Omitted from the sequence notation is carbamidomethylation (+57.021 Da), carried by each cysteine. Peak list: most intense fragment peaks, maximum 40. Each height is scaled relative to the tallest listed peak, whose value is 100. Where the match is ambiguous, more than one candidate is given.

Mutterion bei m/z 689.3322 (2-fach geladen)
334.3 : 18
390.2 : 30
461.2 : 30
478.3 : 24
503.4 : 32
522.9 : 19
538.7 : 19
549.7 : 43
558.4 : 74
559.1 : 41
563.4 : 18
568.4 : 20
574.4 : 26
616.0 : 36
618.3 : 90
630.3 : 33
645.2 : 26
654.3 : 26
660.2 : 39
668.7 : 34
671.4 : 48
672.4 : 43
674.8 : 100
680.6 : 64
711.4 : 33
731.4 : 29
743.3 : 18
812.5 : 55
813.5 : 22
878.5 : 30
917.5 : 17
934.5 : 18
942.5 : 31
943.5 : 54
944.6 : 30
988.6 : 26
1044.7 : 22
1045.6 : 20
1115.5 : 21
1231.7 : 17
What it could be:
1. FDATMTHIAGWK	0.99
Modifications: none; Theoretical neutral mass: 1376.6547 Da; Matched intensity: 42%; Cleavages seen: 10 of 11; Taxon: Myxococcus xanthus; Residues whose order the peaks leave open: G10-W11
Identified fragments: 390.2 (y3), 461.2 (y4), 522.9 (y9(2+)), 558.4 (y10(2+)), 574.4 (y5), 616.0 (y11(2+)), 680.6 (precursor-18(2+)), 711.4 (y6), 812.5 (y7), 813.5 (y7 isotope), 917.5 (b8), 943.5 (y8), 944.6 (y8 isotope), 988.6 (b9), 1044.7 (y9), 1115.5 (y10), 1231.7 (b11)

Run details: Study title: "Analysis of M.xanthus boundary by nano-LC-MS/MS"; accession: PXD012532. In terms of species, the sample is from Myxococcus xanthus DK 1622. Sample details: strain: DK1622; material: colony cells from interaction zone; medium: CTT agar (1.5%); pairing: wild type with wild type (non-boundary); genotype: wild type. Proteolysis was carried out with trypsin. Instrument: LTQ Orbitrap Velos, CID. Fragments were measured at unit resolution, so match them within 0.5 m/z.